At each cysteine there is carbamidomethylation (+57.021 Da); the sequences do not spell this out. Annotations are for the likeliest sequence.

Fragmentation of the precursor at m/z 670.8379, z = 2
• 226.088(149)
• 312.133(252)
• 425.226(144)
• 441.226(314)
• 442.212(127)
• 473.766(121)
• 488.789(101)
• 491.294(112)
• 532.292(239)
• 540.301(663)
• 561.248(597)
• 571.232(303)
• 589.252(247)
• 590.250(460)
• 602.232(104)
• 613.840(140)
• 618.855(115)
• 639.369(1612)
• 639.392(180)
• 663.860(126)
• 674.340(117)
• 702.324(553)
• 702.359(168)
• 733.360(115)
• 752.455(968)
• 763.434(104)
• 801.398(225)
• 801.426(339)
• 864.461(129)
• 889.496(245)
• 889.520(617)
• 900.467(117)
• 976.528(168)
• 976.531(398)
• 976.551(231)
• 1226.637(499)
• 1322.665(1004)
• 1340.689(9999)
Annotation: {"441.226": "y3 +HER", "540.301": "y4 +V", "639.369": "y5 +V", "752.455": "y6 +I", "889.496": "y7 +H", "976.531": "y8 +S", "532.292": "y9 2+ +S", "1226.637": "y10 +Y", "589.252": "b6", "702.324": "b7 +I", "801.398": "b8 +V", "900.467": "b9 +V", "571.232": "b6-H2O", "561.248": "a6", "1340.689": "precursor", "312.133": "int(SSH)"}
Potential peptides:
1) GGYSSHIVVHER | near certain, 99%
Modifications: none
Chemical formula: C58H89N19O18
Measured neutral mass: 1339.661 Da

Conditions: Sample: Arabidopsis thaliana. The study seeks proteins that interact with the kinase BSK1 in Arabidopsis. Enzyme used for proteolysis: trypsin. Fragment spectra were generated by CID and measured on timsTOF Pro.